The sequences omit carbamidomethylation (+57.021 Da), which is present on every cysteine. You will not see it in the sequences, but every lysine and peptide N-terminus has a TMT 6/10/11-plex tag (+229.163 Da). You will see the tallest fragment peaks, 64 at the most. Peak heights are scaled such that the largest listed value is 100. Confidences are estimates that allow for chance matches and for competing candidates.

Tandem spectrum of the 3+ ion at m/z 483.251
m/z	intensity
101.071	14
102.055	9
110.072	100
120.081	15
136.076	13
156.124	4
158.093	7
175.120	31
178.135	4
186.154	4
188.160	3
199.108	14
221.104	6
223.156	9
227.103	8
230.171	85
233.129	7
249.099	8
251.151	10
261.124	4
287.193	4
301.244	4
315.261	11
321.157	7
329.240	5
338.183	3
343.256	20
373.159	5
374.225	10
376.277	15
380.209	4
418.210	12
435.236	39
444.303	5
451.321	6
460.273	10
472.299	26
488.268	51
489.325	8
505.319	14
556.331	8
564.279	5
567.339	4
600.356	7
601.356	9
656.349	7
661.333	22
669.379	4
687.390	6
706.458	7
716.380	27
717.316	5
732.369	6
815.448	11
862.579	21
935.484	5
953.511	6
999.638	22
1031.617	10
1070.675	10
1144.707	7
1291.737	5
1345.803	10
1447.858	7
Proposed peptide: GSNLDAPEPYR (prob. 99%)
Molecular formula: C60[13C]4H99N16[15N]O21; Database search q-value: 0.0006; Protein match: DNA (cytosine-5)-methyltransferase 1 (DNMT1, P26358); Neutral mass: 1446.731 Da; Stretches of unproven order: none
Interpreted peaks: immonium E = 102.055 | immonium Y = 136.076 | y1-NH3+ = 158.093 | y1+ = 175.120 | tag ion = 230.171 | b1+ = 287.193 | y2-NH3+ = 321.157 | y2+ = 338.183 | b2+ = 374.225 | y3-NH3+ = 418.210 | y3+ = 435.236 | a3+ = 460.273 | b3+ = 488.268 | y4+ = 564.279 | b4+ = 601.356 | y5+ = 661.333 | b5+ = 716.380 | y6+ = 732.369

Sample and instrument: In terms of species, the sample is from Homo sapiens. Sample conditions: strain: iPSC line with NKX2-1 GFP and SFTPC tdTomato reporters; material: iPSC-derived alveolar epithelial type 2 cells; genotype: doxycycline-inducible KRAS G12D in AAVS1; extract: whole proteome; tmt mix: doxycycline vs vehicle. The proteins had been digested by trypsin. Instrument = Q Exactive HF-X. Note that fragments of known charge are reported as if singly charged.